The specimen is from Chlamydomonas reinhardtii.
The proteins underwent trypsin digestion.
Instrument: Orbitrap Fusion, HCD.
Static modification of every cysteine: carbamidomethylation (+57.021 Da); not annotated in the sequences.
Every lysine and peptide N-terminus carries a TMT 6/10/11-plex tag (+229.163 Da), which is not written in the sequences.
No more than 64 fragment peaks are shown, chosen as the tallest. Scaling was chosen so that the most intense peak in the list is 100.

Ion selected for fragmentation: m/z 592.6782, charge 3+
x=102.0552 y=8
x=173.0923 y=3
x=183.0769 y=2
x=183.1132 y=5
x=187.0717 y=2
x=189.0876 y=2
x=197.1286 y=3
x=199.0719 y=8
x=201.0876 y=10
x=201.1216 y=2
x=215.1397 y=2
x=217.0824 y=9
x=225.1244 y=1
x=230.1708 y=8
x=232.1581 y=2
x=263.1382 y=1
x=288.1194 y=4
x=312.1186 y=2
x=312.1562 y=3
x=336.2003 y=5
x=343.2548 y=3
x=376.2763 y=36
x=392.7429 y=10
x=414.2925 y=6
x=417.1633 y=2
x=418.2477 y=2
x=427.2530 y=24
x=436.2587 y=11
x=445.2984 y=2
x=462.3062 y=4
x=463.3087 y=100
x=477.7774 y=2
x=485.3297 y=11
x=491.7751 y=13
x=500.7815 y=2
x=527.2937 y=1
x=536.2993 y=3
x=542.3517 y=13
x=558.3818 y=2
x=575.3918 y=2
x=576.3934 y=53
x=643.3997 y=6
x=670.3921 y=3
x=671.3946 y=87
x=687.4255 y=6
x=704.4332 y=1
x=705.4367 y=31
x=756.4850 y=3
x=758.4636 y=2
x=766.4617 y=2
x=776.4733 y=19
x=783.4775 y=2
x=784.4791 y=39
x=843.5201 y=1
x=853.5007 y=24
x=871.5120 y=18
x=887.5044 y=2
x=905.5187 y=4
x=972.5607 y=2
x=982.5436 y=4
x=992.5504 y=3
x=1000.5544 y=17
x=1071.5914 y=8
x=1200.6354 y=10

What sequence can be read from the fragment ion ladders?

Precursor record: m/z 592.6782 | charge 3+ | neutral mass 1775.013 Da.

Start at 19.018 (water plus a proton) and follow the y series from the C-terminus:
y1 376.2763: +357.2585 = K(+229.16)
y2 463.3087: +87.0324 = S
y3 576.3934: +113.0847 = L/I
y4 705.4367: +129.0433 = E
y5 776.4733: +71.0366 = A
y6 905.5187: +129.0454 = E
y7 992.5504: +87.0317 = S
Spacing between the final y ion and MH+: 783.47 = a gap (residues unknown)

b ions in order from the N-terminus, measured from a proton (1.007):
b1 343.2548: +342.2475 = L/I with the terminal +229.16
b2 414.2925: +71.0377 = A
b3 485.3297: +71.0372 = A
b4 542.3517: +57.0220 = G
b5 671.3946: +129.0429 = E
b6 784.4791: +113.0845 = L/I
b7 871.5120: +87.0329 = S
b8 1000.5544: +129.0424 = E
b9 1071.5914: +71.0370 = A
b10 1200.6354: +129.0440 = E
MH+ less water exceeds the last b ion by 557.37, corresponding to a gap (residues unknown)

LAAGELSEAELSK matches; calculated mass 1775.008 Da. The mass differences alone cannot distinguish L from I.

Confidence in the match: 99%
Interpreted peaks:
102.0552,Imm-E
173.0923,internal-EA-CO
183.0769,internal-EA-H2O
187.0717,internal-GE
189.0876,internal-SE-CO
199.0719,internal-SE-H2O
201.0876,internal-EA
217.0824,internal-SE
230.1708,intact tag
232.1581,y2^2+
288.1194,internal-SEA
343.2548,b1
376.2763,y1
414.2925,b2
417.1633,internal-SEAE
445.2984,y2-H2O
463.3087,y2
485.3297,b3
542.3517,b4
558.3818,y3-H2O
576.3934,y3
643.3997,a5
671.3946,b5
687.4255,y4-H2O
705.4367,y4
756.4850,a6
758.4636,y5-H2O
766.4617,b6-H2O
776.4733,y5
784.4791,b6
843.5201,a7
853.5007,b7-H2O
871.5120,b7
887.5044,y6-H2O
905.5187,y6
972.5607,a8
982.5436,b8-H2O
992.5504,y7
1000.5544,b8
1071.5914,b9
1200.6354,b10